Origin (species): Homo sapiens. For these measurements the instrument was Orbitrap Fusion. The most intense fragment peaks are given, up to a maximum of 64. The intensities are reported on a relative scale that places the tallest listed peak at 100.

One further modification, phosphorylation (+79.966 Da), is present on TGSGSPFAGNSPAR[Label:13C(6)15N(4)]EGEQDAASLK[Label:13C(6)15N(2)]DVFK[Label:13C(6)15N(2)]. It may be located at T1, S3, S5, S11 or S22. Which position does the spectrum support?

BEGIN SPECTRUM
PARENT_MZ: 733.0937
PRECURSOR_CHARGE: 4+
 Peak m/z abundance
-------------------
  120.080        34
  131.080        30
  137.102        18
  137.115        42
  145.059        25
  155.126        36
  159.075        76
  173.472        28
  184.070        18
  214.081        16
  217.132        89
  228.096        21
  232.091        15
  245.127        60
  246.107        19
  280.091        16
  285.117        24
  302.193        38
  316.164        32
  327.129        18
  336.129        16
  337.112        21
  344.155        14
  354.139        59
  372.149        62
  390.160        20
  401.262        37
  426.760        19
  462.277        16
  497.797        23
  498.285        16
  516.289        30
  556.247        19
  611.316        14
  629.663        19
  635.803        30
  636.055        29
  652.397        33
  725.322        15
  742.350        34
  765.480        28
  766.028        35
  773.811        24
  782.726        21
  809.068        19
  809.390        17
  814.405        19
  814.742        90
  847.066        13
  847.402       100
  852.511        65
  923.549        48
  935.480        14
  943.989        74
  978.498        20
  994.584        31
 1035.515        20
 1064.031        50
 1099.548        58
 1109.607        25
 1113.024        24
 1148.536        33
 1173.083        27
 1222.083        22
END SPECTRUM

The modification must be on S11, not on S5, to fit y20+++ at 742.350, y21+++ at 766.028 and y23+++ at 847.402. Checked against y20+++ at 742.350, y21+++ at 766.028 and y23+++ at 847.402: S11 fits, no fit for S3. The assignment to S11 agrees with b2 at 159.075, y21+++ at 766.028 and y23+++ at 847.402, while the assignment to T1 does not. Modification site S11, peptide TGSGSPFAGNS[Phospho]PAR[Label:13C(6)15N(4)]EGEQDAASLK[Label:13C(6)15N(2)]DVFK[Label:13C(6)15N(2)].

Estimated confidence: confident, 99%
Matched peaks: 155.126 [y1]; 302.193 [y2]; 401.262 [y3]; 516.289 [y4]; 652.397 [y5]; 765.480 [y6]; 852.511 [y7]; 426.760 [y7++]; 923.549 [y8]; 462.277 [y8++]; 994.584 [y9]; 497.797 [y9++]; 1109.607 [y10]; 943.989 [y17++]; 629.663 [y17+++]; 1113.024 [y20++]; 742.350 [y20+++]; 1148.536 [y21++]; 766.028 [y21+++]; 1222.083 [y22++]; 847.402 [y23+++]; 159.075 [b2]; 246.107 [b3]; 390.160 [b5]; 137.115 [y1-H2O]; 498.285 [y4-H2O]; 935.480 [y17-NH3++]; 978.498 [y18-H3PO4++]; 1035.515 [y19-H3PO4++]; 1064.031 [y20-H3PO4++]; 1099.548 [y21-H3PO4++]; 1173.083 [y22-H3PO4++]; 228.096 [b3-H2O]; 285.117 [b4-H2O]; 372.149 [b5-H2O]; 773.811 [b16-NH3++]; 131.080 [a2]; 145.059 [int GS]; 214.081 [int SGS-H2O]; 217.132 [int PF-CO]; 232.091 [int SGS]; 245.127 [int PF]; 316.164 [int PFA]; 120.080 [immonium F]